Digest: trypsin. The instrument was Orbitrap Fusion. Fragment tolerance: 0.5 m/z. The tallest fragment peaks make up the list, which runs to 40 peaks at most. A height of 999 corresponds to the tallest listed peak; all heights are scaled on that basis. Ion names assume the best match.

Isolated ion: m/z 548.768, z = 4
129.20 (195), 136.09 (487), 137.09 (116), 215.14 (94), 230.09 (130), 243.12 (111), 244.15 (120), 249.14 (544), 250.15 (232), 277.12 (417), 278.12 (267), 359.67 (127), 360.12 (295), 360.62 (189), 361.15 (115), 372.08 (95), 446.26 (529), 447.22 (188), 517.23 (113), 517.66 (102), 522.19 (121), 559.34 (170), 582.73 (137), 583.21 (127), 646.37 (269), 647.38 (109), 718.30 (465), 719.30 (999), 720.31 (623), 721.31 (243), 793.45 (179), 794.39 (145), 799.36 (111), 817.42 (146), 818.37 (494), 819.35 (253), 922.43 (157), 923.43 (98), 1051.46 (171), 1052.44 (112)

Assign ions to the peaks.
immonium Y at 136.09, y4 at 446.26, y4 13C at 447.22, y9-H2O^2+ at 517.23, b4 at 522.19, y5 at 559.34, y10^2+ at 582.73, y6 at 646.37, y6 13C at 647.38, y7 at 793.45, b6 at 799.36, b13^2+ at 817.42, y8 at 922.43, y8 13C at 923.43, y9 at 1051.46, y9 13C at 1052.44

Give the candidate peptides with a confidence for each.
YKDDYNTQIEEFSIGNKK (0.99)

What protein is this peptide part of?
Dihydropteroate synthase (Tery_0697, Q118E2), residues 14 to 31.